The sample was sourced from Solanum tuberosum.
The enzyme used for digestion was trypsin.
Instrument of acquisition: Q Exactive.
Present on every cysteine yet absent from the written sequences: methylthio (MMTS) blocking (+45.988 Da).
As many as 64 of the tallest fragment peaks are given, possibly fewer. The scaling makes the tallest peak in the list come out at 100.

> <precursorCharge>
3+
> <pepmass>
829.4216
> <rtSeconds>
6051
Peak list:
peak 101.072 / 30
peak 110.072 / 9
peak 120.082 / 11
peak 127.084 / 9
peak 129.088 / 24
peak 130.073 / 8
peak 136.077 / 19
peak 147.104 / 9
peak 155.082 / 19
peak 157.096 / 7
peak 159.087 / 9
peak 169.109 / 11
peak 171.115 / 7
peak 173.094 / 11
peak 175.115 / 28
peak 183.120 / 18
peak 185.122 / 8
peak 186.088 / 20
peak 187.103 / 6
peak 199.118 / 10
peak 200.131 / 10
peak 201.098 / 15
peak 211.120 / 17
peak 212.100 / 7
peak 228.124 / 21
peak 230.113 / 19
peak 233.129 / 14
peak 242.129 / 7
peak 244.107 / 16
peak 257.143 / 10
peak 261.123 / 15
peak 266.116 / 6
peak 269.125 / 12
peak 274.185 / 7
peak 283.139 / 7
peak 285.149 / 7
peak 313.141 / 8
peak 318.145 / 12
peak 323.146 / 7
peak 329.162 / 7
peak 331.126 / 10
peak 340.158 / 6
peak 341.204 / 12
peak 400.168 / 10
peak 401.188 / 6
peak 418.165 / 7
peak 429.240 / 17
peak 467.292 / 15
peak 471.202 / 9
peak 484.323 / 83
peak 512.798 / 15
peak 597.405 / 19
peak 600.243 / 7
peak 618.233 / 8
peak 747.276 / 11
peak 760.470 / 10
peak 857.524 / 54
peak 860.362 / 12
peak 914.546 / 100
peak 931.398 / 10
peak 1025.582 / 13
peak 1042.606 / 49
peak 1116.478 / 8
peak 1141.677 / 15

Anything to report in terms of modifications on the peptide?
No, nothing to report.

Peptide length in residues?
Length: 24 residues.

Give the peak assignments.
y2: 274.185
y4: 484.323
y5: 597.405
y6: 760.470
y7: 857.524
y8: 914.546
y9: 1042.606
y10: 1141.677
b4: 331.126
b7: 618.233
b8: 747.276
b9: 860.362
b10: 931.398
b12: 1116.478
y4-NH3: 467.292
y9-NH3: 1025.582
a2: 101.072
internal-GP: 155.082
internal-AN: 186.088
internal-TQ: 230.113
internal-PY-CO: 233.129
internal-PY: 261.123
internal-QGP: 283.139
internal-GPY: 318.145
imm(Y): 136.077

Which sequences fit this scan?
AGDSSAEELANATQVQGPYLPIVR (confident, 99%)

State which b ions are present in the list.
b4, b7, b8, b9, b10 and b12.

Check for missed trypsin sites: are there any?
The peptide contains none.

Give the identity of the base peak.
Peak at m/z 914.546, assigned y8: the last 8 residues (GPYLPIVR), charge 1+.